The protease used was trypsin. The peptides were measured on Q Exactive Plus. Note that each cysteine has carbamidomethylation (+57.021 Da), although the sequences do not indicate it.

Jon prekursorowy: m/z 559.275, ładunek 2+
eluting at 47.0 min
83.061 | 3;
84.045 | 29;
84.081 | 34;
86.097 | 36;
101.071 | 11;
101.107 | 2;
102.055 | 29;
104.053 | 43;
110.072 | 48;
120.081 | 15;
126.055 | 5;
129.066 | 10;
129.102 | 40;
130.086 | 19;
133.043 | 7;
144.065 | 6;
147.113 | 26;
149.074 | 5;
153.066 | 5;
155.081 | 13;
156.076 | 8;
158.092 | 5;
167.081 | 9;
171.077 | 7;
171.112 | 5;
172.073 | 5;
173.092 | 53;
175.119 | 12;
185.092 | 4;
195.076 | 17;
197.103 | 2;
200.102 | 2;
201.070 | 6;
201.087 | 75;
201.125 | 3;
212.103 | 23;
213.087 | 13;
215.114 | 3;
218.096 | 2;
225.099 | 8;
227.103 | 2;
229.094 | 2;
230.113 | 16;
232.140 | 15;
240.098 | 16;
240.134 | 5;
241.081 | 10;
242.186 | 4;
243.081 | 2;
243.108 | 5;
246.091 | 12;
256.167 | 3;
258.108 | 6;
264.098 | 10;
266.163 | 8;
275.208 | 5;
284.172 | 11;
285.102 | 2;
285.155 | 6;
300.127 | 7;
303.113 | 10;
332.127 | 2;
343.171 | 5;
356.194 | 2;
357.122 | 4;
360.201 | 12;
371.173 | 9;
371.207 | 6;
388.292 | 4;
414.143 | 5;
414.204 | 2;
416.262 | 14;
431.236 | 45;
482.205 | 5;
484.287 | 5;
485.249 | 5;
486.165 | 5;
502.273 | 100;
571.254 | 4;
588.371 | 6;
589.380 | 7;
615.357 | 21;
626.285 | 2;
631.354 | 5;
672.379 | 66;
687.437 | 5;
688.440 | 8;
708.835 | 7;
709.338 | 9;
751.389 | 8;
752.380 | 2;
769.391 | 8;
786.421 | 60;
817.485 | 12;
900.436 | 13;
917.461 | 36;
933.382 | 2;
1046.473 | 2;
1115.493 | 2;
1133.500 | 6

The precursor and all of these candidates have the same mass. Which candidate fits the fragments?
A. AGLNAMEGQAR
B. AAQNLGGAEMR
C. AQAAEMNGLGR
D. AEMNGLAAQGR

Candidate D.

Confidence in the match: very strong, 99%
Annotated peaks:
y5	502.27
b2	201.09
y7	672.38
y8	786.42
a2	173.09
y4	431.24
imm(M)	104.05
y9	917.46
imm(L/I)	86.10
imm(E)	102.06
imm(E-H2O)	84.05
y6	615.36
y2	232.14
y9-NH3	900.44
y1	175.12
internal MN	246.09
y3	360.20
imm(Q)	101.07
internal MNG	303.11
y8-NH3	769.39
internal NGL	285.16
b5-NH3	486.17
internal NG	172.07
y3-NH3	343.17
internal GL	171.11
y5-NH3	485.25
y1-NH3	158.09
internal LAA	256.17
y2-NH3	215.11
b3	332.13
internal MN-CO	218.10
internal AQ	200.10
internal NGLA	356.19